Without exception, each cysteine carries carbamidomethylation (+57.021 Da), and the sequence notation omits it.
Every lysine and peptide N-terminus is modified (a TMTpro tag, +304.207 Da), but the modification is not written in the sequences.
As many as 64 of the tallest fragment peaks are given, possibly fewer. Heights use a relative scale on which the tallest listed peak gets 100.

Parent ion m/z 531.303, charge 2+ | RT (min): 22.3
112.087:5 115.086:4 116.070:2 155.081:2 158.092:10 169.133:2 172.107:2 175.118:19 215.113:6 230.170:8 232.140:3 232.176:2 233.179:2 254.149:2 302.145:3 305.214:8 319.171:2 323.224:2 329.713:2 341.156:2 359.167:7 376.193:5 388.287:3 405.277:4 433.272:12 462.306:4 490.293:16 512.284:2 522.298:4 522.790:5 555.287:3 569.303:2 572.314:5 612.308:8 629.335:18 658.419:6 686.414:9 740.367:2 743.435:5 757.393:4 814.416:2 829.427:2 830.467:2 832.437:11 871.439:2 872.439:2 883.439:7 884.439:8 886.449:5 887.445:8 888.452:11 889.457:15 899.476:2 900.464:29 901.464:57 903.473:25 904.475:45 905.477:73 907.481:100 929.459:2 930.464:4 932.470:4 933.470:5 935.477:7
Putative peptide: QGPVGSGR
Posterior probability: 99%
Mods: only the fixed ones
Chemical formula: C38[13C]7H77N13[15N]2O14
Calculated mass: 1060.5950 Da
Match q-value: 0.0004
Precursor neutral mass: 1060.591 Da
Order taken from the database: P3-V4
Assigned peaks: 175.118 is y(1)+; 232.140 is y(2)+; 319.171 is y(3)+; 376.193 is y(4)+; 572.314 is y(6)+; 629.335 is y(7)+; 433.272 is b(1)+; 490.293 is b(2)+; 686.414 is b(4)+; 743.435 is b(5)+; 830.467 is b(6)+; 158.092 is y(1)-NH3+; 215.113 is y(2)-NH3+; 302.145 is y(3)-NH3+; 359.167 is y(4)-NH3+; 555.287 is y(6)-NH3+; 612.308 is y(7)-NH3+; 405.277 is a(1)+; 658.419 is a(4)+; 522.298 is p-H2O++; 522.790 is p-NH3++; 254.149 is GPV internal; 112.087 is Imm-R-NH3; 305.214 is cleaved tag

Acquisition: Sample origin: Homo sapiens. The digest was prepared with trypsin. The instrument in this experiment was Orbitrap Exploris 480; ions were fragmented by HCD.